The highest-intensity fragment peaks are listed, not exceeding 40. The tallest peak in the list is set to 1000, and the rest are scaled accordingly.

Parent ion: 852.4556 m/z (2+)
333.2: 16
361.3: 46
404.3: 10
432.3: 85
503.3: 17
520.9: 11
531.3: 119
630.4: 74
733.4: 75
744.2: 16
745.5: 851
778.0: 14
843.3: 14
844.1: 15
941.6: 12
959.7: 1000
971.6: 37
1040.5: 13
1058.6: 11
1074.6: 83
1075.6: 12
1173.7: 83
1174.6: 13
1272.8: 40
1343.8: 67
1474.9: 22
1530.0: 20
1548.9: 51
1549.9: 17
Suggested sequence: [+229.1629]-MAVVDPESMQVIR
How sure: 0.99
Alternative assignments: none found
Calculated mass: 1702.8949 Da | Precursor error: +1.0 ppm | Bonds covered: 8 of 12 | Taxon: Paratrimastix pyriformis | Neutral mass: 1702.897 Da | Order not fixed by the main ion series: P6-E7, M9-I12
Labelled peaks: 733.4 is y6, 959.7 is y8, 1074.6 is y9, 1173.7 is y10, 1272.8 is y11, 1343.8 is y12, 361.3 is b1, 432.3 is b2, 531.3 is b3, 630.4 is b4, 745.5 is b5, 971.6 is b7, 1058.6 is b8, 1530.0 is b12, 941.6 is y8-H2O, 404.3 is a2, 1075.6 is y9 iso1, 1174.6 is y10 iso1

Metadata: Sample from Paratrimastix pyriformis. Recorded for this sample: material: cells; tmt channels: differential centrifugation subcellular fractions (LOPIT). Digestion protease: trypsin. Spectra from Orbitrap Fusion, fragmentation method CID. Fragments were measured at unit resolution, so match them within 0.5 m/z.